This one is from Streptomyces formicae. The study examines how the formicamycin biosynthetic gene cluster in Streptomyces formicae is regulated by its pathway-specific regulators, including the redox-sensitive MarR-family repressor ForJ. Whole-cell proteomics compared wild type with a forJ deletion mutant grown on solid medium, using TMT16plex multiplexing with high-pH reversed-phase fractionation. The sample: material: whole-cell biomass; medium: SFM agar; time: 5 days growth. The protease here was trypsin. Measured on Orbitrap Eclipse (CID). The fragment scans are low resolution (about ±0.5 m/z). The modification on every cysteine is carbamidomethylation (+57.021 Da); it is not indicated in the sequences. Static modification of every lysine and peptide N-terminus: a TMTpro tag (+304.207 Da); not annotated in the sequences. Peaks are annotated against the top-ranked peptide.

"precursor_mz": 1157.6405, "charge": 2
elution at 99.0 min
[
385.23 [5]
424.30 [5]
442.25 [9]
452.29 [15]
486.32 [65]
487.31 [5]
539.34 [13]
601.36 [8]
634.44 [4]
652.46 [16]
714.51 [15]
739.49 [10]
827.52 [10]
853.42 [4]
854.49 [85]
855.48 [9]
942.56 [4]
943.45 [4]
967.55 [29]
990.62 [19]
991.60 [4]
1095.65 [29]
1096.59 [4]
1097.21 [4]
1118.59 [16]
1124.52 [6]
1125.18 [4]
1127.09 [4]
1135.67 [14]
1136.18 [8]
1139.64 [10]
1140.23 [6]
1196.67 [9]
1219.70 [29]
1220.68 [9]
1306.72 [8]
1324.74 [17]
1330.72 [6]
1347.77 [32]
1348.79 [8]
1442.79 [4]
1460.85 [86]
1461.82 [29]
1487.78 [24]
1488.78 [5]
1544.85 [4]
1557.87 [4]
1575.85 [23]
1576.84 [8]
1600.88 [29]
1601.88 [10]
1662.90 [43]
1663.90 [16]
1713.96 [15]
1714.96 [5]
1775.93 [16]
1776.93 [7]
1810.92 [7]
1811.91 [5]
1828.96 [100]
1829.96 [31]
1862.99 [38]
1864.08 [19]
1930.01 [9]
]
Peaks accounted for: 385.23 [y3 +PLR], 486.32 [y4 +T], 601.36 [y5 +D], 714.51 [y6 +L], 827.52 [y7 +I], 990.62 [y8 +Y], 1118.59 [y9 +Q], 1219.70 [y10 +T], 1347.77 [y11 +Q], 1460.85 [y12 +I], 1575.85 [y13 +D], 1662.90 [y14 +S], 1775.93 [y15 +L], 1862.99 [y16 +S], 452.29 [b1 +F], 539.34 [b2 +S], 652.46 [b3 +L], 739.49 [b4 +S], 854.49 [b5 +D], 967.55 [b6 +I], 1095.65 [b7 +Q], 1196.67 [b8 +T], 1324.74 [b9 +Q], 1487.78 [b10 +Y], 1600.88 [b11 +I], 1713.96 [b12 +L], 1828.96 [b13 +D], 1930.01 [b14 +T], 1330.72 [y11-17], 1442.79 [y12-18], 1557.87 [y13-18], 634.44 [b3-18], 1306.72 [b9-18], 1810.92 [b13-18], 424.30 [a1], 487.31 [y4 13C], 855.48 [b5 13C], 991.60 [y8 13C], 1096.59 [b7 13C], 1220.68 [y10 13C], 1348.79 [y11 13C], 1461.82 [y12 13C], 1488.78 [b10 13C], 1576.84 [y13 13C], 1601.88 [b11 13C], 1663.90 [y14 13C], 1714.96 [b12 13C], 1776.93 [y15 13C], 1829.96 [b13 13C], 1864.08 [y16 13C]
Possible sequences:
1) FSLSDIQTQYILDTPLR - 0.90
Elemental formula: C99[13C]7H169N23[15N]2O32
Calculated mass: 2313.2541 Da
Bonds covered: 14 of 16
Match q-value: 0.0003
From protein: DNA topoisomerase (ATP-hydrolyzing) (KY5_5972c, A0A291QGQ2)
Residues: 426-442
Species: Streptomyces formicae
Order taken from the database: P15-R17